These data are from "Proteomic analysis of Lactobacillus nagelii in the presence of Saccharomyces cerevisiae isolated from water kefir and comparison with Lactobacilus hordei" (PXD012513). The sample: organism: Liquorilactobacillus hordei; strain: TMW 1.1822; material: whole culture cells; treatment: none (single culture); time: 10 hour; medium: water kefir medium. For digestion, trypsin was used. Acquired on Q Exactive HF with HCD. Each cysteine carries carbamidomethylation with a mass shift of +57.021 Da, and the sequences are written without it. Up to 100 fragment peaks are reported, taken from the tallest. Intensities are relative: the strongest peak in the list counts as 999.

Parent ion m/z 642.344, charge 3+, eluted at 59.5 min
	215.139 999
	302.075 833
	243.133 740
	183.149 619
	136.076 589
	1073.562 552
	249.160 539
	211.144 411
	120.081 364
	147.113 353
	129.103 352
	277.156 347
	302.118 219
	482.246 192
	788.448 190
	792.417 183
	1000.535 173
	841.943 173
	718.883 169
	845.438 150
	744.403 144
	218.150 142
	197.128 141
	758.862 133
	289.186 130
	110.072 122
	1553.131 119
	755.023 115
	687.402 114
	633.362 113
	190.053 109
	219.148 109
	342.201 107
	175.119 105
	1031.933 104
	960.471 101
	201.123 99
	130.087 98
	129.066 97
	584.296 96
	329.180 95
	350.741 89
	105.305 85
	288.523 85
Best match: ELVFGHKNPDTDAIVAAK [confident]
Modifications: none
Protein's organism: Liquorilactobacillus hordei
Measured neutral mass: 1924.010 Da
Residues the ladder does not order: E1-L2, G5-N8, P9-D10, D12-V15
Annotation:
215.14,a2+
243.13,b2+
120.08,imm(F)
147.11,y1+
129.10,y1-H2O+
788.45,y8+
792.42,y15++
1000.54,y10+
841.94,y16++
718.88,y14++
845.44,b16-H2O++
218.15,y2+
289.19,y3+
110.07,imm(H)
687.40,y7+
342.20,b3+
201.12,y2-NH3+
130.09,y1-NH3+